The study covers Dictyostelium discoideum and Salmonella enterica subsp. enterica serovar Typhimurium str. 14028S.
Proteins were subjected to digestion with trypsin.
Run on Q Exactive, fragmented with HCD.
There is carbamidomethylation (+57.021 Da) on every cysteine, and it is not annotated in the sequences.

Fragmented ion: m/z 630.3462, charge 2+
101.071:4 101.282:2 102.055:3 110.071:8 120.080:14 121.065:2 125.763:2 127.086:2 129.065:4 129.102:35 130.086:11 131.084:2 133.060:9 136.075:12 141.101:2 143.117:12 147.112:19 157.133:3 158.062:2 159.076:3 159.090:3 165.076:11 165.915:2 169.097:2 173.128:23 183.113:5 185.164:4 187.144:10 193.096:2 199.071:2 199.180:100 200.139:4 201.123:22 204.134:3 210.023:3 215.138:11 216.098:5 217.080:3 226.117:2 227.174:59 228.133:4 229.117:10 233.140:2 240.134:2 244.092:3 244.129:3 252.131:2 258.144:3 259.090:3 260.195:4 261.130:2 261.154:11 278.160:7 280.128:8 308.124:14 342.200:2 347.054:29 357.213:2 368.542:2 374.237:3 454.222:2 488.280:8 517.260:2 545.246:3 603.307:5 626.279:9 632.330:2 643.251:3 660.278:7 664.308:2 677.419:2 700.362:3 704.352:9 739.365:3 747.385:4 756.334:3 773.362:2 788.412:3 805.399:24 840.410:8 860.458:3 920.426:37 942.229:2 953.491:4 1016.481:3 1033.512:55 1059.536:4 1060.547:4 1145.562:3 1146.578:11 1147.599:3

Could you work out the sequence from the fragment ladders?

Given a precursor m/z of 630.3462 and a charge of 2+, the neutral mass equals 1258.678 Da.

The y ions, taken from the C-terminus, build up from water plus a proton (19.018):
y1 147.112: +128.094 = K
y2 261.154: +114.042 = N
y3 374.237: +113.083 = L/I
y4 488.280: +114.043 = N
y5 603.307: +115.027 = D
y6 704.352: +101.045 = T
y7 805.399: +101.047 = T
y8 920.426: +115.027 = D
y9 1033.512: +113.086 = L/I
Between the last y ion and the whole peptide (MH+): 226.17 = maybe L/I + L/I

These singly charged ions give only part of the sequence: <226.17>LDTTDNLNK. I and L are not distinguished.

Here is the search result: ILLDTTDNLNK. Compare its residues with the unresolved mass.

Gap 226.17 -> IL (226.168)
The whole peptide comes to 1258.677 Da, against 1258.678 measured.

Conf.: almost certain
Matched peaks: {"a2": 199.180, "b2": 227.174, "y9": 1033.512, "y8": 920.426, "y1-H2O": 129.102, "y7": 805.399, "LD-CO internal": 201.123, "y1": 147.112, "y2": 261.154, "y1-NH3": 130.086, "LD internal": 229.117, "y6": 704.352, "y4": 488.280, "y5": 603.307, "NL internal": 228.133, "NL-CO internal": 200.139, "y9-NH3": 1016.481, "DT internal": 217.080, "y2-NH3": 244.129, "y3": 374.237, "y3-NH3": 357.213, "y9(2+)": 517.260, "LLD internal": 342.200, "DT-H2O internal": 199.071}